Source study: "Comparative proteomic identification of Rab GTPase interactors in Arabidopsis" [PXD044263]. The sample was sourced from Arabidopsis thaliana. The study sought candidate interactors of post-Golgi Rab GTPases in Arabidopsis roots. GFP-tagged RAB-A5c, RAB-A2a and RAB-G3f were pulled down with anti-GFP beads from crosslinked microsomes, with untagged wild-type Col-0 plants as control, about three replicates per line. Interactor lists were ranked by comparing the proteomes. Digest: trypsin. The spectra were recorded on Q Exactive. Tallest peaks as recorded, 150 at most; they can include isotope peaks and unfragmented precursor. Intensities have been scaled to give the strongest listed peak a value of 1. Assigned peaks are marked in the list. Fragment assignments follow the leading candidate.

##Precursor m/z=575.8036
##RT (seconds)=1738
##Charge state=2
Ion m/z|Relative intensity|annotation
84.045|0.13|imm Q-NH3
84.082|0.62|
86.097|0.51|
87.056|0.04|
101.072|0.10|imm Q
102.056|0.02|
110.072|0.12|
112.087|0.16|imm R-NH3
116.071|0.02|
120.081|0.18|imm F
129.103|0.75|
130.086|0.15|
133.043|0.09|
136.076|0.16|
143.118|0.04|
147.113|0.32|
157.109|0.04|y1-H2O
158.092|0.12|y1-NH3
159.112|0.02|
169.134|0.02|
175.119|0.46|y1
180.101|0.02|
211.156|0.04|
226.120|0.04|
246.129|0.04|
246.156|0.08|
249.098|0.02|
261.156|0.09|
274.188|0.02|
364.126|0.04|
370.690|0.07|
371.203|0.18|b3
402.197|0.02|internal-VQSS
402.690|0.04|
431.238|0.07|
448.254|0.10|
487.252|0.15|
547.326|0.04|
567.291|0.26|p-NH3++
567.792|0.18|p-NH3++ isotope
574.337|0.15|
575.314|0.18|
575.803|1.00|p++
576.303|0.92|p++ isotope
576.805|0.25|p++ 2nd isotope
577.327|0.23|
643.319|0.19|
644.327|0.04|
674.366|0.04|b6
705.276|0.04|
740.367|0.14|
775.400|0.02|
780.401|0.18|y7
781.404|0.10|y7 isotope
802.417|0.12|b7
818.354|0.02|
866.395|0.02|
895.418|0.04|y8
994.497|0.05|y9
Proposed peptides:
1. RVDGFVQSSR [99%]
Theoretical neutral mass: 1149.5891 Da
Mass error: +3.1 ppm
Bond coverage: 6 of 9
Measured neutral mass: 1149.593 Da
Order not fixed by the main ion series: G4-V6